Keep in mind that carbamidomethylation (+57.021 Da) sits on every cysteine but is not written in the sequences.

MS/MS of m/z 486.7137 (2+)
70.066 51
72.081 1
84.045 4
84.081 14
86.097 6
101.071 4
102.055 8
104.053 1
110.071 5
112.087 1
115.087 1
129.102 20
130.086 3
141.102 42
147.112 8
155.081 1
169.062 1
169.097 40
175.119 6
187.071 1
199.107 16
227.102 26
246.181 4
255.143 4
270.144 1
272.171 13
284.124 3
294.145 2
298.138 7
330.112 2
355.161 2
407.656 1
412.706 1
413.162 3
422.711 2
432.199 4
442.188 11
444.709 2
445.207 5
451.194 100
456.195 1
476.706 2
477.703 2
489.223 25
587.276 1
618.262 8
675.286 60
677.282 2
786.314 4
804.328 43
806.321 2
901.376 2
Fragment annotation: 451.19 is y8^2; 675.29 is y6; 70.07 is P immonium; 804.33 is y7; 141.10 is a2; 169.10 is b2; 227.10 is internal-PE; 489.22 is y4; 199.11 is internal-PE-28; 272.17 is y2; 442.19 is y8-18^2; 618.26 is y5; 102.06 is E immonium; 298.14 is b3; 175.12 is y1; 786.31 is y7-18; 255.14 is y2-17; 432.20 is y3; 84.05 is E-18 immonium; 284.12 is internal-PEG; 901.38 is y8; 477.70 is precursor-18^2; 355.16 is b4; 270.14 is a3; 112.09 is R-17 immonium; 169.06 is internal-EG-18; 187.07 is internal-EG
Shortlist:
#1 APEGEGCPR [very strong]
Modifications: only the fixed ones | Mass error: -0.2 ppm | Backbone bonds with an ion: 8 of 8 | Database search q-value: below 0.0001 | Precursor neutral mass: 971.413 Da

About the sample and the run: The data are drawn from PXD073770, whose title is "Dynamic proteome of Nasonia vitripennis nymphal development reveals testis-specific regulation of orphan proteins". Organism of origin: Nasonia vitripennis. Protein digestion was performed with trypsin. MS/MS acquired on Q Exactive HF.